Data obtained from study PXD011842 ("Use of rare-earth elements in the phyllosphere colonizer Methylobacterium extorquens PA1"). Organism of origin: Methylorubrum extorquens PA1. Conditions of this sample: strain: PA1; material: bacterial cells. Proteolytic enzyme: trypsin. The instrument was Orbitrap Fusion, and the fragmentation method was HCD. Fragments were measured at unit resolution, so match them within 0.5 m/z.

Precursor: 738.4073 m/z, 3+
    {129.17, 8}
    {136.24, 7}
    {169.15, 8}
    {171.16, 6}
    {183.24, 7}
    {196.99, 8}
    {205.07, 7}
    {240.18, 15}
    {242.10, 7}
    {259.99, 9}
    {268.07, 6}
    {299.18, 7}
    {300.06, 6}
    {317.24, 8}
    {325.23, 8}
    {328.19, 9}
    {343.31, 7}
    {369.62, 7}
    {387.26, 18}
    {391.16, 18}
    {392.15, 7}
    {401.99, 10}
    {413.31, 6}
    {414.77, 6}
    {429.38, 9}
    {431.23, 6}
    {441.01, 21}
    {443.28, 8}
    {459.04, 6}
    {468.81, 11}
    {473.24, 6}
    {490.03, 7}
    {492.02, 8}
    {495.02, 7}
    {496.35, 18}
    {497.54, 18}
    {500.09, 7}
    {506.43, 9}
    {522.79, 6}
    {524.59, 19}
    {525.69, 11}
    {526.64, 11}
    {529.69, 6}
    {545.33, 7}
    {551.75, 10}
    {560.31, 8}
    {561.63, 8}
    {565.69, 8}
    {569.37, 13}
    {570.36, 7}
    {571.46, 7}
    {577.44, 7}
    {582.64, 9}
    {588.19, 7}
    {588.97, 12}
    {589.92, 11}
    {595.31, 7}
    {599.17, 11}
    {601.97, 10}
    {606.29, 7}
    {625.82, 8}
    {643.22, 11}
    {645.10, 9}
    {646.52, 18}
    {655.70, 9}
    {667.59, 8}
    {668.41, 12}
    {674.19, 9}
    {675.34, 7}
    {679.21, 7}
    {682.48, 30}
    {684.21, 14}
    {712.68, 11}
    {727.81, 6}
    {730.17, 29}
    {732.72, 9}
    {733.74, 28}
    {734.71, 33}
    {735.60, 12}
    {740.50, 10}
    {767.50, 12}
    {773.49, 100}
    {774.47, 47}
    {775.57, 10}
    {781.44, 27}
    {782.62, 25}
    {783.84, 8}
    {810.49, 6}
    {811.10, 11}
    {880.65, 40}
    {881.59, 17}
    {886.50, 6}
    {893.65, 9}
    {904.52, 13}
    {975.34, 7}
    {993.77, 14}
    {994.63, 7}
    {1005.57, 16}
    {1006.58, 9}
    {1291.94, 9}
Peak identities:
m/z 506.43: y4
m/z 577.44: y5 +A
m/z 773.49: y7 +PV
m/z 387.26: y7^2
m/z 904.52: y8 +M
m/z 1005.57: y9 +T
m/z 582.64: y11^2 +SA
m/z 667.59: y13^2 +LG
m/z 682.48: b6
m/z 781.44: b7 +V
m/z 880.65: b8 +V
m/z 993.77: b9 +L
m/z 569.37: b11^2 +GS
m/z 655.70: b13^2 +AT
m/z 129.17: y1-18
m/z 886.50: y8-18
m/z 601.97: y12-18^2
m/z 646.52: b13-18^2
m/z 183.24: a2
m/z 560.31: y5-17 or b11-18^2
m/z 732.72: p-18^3
m/z 774.47: y7 isotope
m/z 881.59: b8 isotope
m/z 994.63: b9 isotope
m/z 1006.58: y9 isotope
Match: IPVLMQVVLGSATMPVADLMK
How sure: confident
Molecular formula: C99H173N23O27S3 | Calculated mass: 2212.2033 Da | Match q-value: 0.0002 | Protein match: Flagellar motor switch protein FliN (fliN, A0A1S1P205) | Location: 30-50 | Species: Methylorubrum extorquens | Precursor neutral mass: 2212.200 Da | Stretches of unproven order: I1-Q6, P15-V16, D18-K21